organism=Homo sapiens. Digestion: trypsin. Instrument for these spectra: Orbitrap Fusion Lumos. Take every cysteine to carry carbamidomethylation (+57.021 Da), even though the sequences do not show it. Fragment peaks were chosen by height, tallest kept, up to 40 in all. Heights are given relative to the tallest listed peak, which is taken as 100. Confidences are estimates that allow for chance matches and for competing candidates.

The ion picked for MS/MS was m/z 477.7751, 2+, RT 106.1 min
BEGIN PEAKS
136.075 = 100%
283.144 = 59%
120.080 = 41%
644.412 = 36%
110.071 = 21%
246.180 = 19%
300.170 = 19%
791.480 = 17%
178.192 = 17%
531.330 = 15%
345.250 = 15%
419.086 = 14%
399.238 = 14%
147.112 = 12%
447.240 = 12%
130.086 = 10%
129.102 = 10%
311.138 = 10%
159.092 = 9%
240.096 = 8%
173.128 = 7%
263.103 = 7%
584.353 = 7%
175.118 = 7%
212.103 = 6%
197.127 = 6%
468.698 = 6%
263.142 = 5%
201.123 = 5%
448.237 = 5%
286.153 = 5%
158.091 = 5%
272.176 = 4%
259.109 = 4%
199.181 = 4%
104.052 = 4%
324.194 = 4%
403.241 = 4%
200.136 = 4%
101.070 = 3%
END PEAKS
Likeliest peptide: YFLWVVK
Confidence: near certain, 99%
Close rivals: none found
Modified residues: none; Matched intensity: 73%; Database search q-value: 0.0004; Precursor neutral mass: 953.536 Da
Peak assignments:
y1: 147.112
y2: 246.180
y3: 345.250
y4: 531.330
y5: 644.412
y6: 791.480
b2: 311.138
y1-H2O: 129.102
y1-NH3: 130.086
a2: 283.144
internal LW-CO: 272.176
internal WV: 286.153
internal LW: 300.170
internal LWV: 399.238
internal FLW: 447.240
imm(F): 120.080
imm(Y): 136.075
imm(W): 159.092